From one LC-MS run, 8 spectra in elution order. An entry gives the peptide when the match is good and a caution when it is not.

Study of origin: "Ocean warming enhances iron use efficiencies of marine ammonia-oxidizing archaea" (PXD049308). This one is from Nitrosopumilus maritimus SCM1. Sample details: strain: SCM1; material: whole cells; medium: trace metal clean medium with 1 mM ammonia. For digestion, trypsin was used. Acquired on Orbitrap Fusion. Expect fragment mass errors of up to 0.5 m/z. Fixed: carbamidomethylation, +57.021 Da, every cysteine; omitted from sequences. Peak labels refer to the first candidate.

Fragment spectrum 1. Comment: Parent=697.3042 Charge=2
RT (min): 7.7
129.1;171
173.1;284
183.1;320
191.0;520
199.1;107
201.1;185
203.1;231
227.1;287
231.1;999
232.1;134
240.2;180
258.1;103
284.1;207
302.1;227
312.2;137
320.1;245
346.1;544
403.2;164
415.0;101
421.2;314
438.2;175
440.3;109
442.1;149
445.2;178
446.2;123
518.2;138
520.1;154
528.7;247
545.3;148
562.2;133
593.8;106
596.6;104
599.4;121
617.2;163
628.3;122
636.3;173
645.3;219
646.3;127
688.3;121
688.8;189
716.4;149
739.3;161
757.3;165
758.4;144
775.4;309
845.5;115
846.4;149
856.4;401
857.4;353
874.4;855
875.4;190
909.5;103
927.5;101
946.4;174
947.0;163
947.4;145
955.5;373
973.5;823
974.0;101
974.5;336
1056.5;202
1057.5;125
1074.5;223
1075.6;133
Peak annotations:
- 191.0: y2 +DG
- 320.1: y3 +E
- 421.2: y4 +T
- 520.1: y5 +V
- 258.1: b2 +EK
- 775.4: b7
- 874.4: b8 +V
- 973.5: b9 +V
- 1074.5: b10 +T
- 173.1: y2-H2O
- 302.1: y3-H2O
- 403.2: y4-H2O
- 240.2: b2-H2O
- 442.1: b4-H2O
- 628.3: b6-H2O
- 757.3: b7-H2O
- 856.4: b8-H2O
- 955.5: b9-H2O
- 1056.5: b10-H2O
- 846.4: a8
- 688.3: p-H2O^2
- 875.4: b8 isotope
- 1075.6: b10 isotope
Peptide call: EKSDGEEVVTEDG
Certainty: 0.99
Chemical formula: C55H88N14O28; Monoisotopic mass: 1392.5892 Da; Source protein: Large ribosomal subunit protein uL15 (rpl15, A9A598)

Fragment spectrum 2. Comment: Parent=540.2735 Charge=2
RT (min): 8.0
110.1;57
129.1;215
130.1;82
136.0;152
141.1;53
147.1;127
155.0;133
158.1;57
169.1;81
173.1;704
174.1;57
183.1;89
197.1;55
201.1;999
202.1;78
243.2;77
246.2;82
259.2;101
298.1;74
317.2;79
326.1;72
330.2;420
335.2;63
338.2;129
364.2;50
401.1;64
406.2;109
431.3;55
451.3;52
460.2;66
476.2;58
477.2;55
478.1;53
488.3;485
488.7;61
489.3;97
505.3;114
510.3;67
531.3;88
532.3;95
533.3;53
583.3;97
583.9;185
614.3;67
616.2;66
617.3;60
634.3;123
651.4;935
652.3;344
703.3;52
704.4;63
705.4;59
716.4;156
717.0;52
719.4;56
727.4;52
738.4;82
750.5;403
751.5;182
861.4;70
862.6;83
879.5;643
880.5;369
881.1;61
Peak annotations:
- 147.1: y1 +K
- 246.2: y2 +V
- 317.2: y3 +A
- 431.3: y4 +N
- 488.3: y5 +G
- 651.4: y6 +Y
- 750.5: y7 +V
- 879.5: y8 +E
- 201.1: b2 +AE
- 330.2: b3 +E
- 129.1: y1-H2O
- 861.4: y8-H2O
- 862.6: y8-NH3
- 183.1: b2-H2O
- 173.1: a2
- 531.3: p-H2O^2
- 136.0: immonium Y
- 652.3: y6 isotope
- 751.5: y7 isotope
- 880.5: y8 isotope
Peptide call: AEEVYGNAVK
Certainty: 0.99
Chemical formula: C47H74N12O17; Monoisotopic mass: 1078.5295 Da; Source protein: 2-hydroxy-3-oxopropionate reductase (Nmar_0635, A9A3A2)

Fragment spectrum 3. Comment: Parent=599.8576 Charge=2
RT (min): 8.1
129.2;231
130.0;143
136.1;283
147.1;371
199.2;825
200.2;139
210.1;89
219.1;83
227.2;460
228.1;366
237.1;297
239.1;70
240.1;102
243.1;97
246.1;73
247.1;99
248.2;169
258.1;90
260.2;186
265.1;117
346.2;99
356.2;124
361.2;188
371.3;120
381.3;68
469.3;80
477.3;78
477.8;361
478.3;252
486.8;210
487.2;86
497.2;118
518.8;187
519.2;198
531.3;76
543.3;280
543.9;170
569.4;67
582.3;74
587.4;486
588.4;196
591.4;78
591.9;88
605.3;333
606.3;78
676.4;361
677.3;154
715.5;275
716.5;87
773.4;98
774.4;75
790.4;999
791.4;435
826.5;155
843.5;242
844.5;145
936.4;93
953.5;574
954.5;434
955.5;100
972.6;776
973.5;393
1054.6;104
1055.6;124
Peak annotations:
- 147.1: y1 +K
- 248.2: y2 +T
- 361.2: y3 +L
- 587.4: y5 +PE
- 715.5: y6 +K
- 843.5: y7 +Q
- 972.6: y8 +E
- 486.8: y8^2
- 543.3: y9^2 +I
- 227.2: b2 +LI
- 356.2: b3 +E
- 129.2: y1-H2O
- 569.4: y5-H2O
- 199.2: a2
- 588.4: y5 isotope
- 716.5: y6 isotope
- 844.5: y7 isotope
- 973.5: y8 isotope
Peptide call: LIEQKPELTK
Certainty: 0.99
Chemical formula: C54H95N13O17; Monoisotopic mass: 1197.6969 Da; Source protein: Nucleic acid binding OB-fold tRNA/helicase-type (Nmar_0089, A9A128)

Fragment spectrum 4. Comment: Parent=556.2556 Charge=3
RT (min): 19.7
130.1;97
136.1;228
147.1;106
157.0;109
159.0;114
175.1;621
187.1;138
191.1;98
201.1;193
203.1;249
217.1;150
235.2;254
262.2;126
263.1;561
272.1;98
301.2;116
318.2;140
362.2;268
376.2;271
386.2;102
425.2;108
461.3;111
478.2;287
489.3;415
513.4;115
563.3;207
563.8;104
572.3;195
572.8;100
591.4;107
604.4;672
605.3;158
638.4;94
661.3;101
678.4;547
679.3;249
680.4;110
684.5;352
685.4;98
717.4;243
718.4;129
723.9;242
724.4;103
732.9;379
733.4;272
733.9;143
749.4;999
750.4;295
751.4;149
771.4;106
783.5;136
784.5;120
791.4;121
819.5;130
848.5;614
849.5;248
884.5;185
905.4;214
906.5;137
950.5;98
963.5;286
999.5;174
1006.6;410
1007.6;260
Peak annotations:
- 262.2: y2 +SR
- 376.2: y3 +N
- 489.3: y4 +I
- 604.4: y5 +D
- 717.4: y6 +L
- 848.5: y7 +M
- 905.4: y8 +G
- 1006.6: y9 +T
- 572.3: y10^2 +H
- 732.9: y13^2 +SAY
- 203.1: b2 +DS
- 661.3: b6
- 950.5: b9 +TGM
- 272.1: b3-H2O
- 175.1: y1 or a2
- 136.1: immonium Y
- 605.3: y5 isotope
- 718.4: y6 isotope
- 849.5: y7 isotope
- 906.5: y8 isotope
- 1007.6: y9 isotope
Peptide call: DSSAYHTGMLDINSR
Certainty: 0.99
Chemical formula: C68H107N21O26S; Monoisotopic mass: 1665.7417 Da; Source protein: Glycosyl transferase family 2 (Nmar_0444, A9A5E1)

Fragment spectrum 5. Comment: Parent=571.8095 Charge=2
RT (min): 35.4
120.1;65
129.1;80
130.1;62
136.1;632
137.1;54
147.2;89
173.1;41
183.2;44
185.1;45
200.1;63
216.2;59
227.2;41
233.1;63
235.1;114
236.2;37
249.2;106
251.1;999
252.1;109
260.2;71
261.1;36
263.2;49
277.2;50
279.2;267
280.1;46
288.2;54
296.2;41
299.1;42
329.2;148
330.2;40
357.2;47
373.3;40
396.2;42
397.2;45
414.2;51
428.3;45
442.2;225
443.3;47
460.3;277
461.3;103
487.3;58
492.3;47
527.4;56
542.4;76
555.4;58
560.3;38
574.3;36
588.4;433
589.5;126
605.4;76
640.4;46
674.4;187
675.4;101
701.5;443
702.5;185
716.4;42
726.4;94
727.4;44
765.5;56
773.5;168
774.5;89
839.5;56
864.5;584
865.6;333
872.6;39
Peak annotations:
- 147.2: y1 +K
- 260.2: y2 +I
- 373.3: y3 +L
- 487.3: y4 +N
- 588.4: y5 +T
- 701.5: y6 +I
- 864.5: y7 +Y
- 279.2: b2 +DY
- 442.2: b3 +Y
- 555.4: b4 +I
- 129.1: y1-H2O
- 251.1: a2
- 414.2: a3
- 136.1: immonium Y
- 443.3: b3 isotope
- 589.5: y5 isotope
- 702.5: y6 isotope
- 865.6: y7 isotope
Peptide call: DYYITNLIK
Certainty: 0.99
Chemical formula: C54H83N11O16; Monoisotopic mass: 1141.6019 Da; Source protein: ATP-dependent dethiobiotin synthetase BioD (bioD, A9A5K8)

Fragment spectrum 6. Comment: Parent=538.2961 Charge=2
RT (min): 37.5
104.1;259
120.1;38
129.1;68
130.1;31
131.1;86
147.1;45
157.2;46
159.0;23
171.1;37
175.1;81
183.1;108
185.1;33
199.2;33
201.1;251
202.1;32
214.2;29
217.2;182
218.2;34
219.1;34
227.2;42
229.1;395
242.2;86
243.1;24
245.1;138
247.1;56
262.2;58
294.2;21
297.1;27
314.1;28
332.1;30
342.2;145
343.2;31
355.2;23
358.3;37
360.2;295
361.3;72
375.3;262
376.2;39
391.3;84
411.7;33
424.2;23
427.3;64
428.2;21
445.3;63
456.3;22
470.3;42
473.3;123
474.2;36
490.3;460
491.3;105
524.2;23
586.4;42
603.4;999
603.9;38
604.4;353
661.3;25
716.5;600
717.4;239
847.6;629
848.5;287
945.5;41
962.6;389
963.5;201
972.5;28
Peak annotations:
- 175.1: y1 +R
- 262.2: y2 +S
- 375.3: y3 +L
- 490.3: y4 +D
- 603.4: y5 +L
- 716.5: y6 +L
- 847.6: y7 +M
- 424.2: y7^2
- 962.6: y8 +D
- 229.1: b2 +LD
- 360.2: b3 +M
- 473.3: b4 +L
- 586.4: b5 +L
- 157.2: y1-H2O
- 245.1: y2-NH3
- 358.3: y3-NH3
- 945.5: y8-NH3
- 342.2: b3-H2O
- 201.1: a2
- 332.1: a3
- 445.3: a4
- 104.1: immonium M
- 361.3: b3 isotope
- 376.2: y3 isotope
- 474.2: b4 isotope
- 491.3: y4 isotope
- 717.4: y6 isotope
- 848.5: y7 isotope
- 963.5: y8 isotope
Peptide call: LDMLLDLSR
Certainty: 0.99
Chemical formula: C46H82N12O15S; Monoisotopic mass: 1074.5743 Da; Source protein: Pyruvate carboxyltransferase (Nmar_1293, A9A1L0)

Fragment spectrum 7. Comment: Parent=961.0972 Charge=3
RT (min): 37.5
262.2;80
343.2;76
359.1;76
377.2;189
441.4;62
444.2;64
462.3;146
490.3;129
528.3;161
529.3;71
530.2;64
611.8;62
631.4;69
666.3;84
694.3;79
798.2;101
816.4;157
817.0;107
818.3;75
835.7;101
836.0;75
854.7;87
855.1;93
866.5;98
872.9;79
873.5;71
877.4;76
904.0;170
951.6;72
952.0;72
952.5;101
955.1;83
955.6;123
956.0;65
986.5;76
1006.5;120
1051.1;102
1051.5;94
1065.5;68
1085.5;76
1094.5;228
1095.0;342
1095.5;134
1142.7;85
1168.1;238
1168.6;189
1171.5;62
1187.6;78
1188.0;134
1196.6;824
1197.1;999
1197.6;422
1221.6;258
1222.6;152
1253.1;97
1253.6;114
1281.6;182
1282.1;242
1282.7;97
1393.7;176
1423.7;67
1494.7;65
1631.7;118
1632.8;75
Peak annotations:
- 262.2: y2 +SR
- 528.3: y4 +HE
- 877.4: y7 +SFD
- 1006.5: y8 +E
- 1221.6: y10 +SQ
- 1423.7: y12 +SD
- 1494.7: y13 +A
- 1631.7: y14 +H
- 816.4: y14^2
- 872.9: y15^2 +I
- 986.5: y17^2 +NI
- 1051.1: y18^2 +E
- 1094.5: y19^2 +S
- 1168.1: y20^2 +F
- 1196.6: y21^2 +G
- 798.2: y21^3
- 1253.6: y22^2 +L
- 836.0: y22^3
- 1281.6: y23^2 +G
- 855.1: y23^3
- 904.0: y24^3 +F
- 377.2: b4
- 490.3: b5 +L
- 1085.5: y19-H2O^2
- 1187.6: y21-H2O^2
- 359.1: b4-H2O
- 462.3: a5
- 1222.6: y10 isotope
- 1632.8: y14 isotope
Peptide call: GDFGLGFSENIIHASDSQESFDHESR
Certainty: 0.99
Chemical formula: C123H177N35O46; Monoisotopic mass: 2880.2587 Da; Source protein: Nucleoside diphosphate kinase (ndk, A9A2Z6)

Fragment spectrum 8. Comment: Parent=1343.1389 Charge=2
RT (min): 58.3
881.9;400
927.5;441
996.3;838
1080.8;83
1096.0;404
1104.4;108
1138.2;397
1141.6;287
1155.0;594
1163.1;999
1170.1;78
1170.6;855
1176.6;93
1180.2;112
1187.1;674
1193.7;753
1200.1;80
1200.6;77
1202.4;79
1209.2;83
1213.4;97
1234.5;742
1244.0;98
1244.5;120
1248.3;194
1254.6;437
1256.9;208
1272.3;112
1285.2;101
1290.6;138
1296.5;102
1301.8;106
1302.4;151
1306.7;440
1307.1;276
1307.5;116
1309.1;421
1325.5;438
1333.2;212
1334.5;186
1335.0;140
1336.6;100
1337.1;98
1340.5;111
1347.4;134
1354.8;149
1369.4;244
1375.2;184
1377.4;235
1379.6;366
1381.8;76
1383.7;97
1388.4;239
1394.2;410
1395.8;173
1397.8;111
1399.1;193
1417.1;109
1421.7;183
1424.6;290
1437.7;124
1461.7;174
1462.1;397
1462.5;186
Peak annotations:
- 1176.6: y10
- 1200.1: y21^2
Peptide call: TADPLGGSYYLEELSDQIEDGVWK
Certainty: 0.60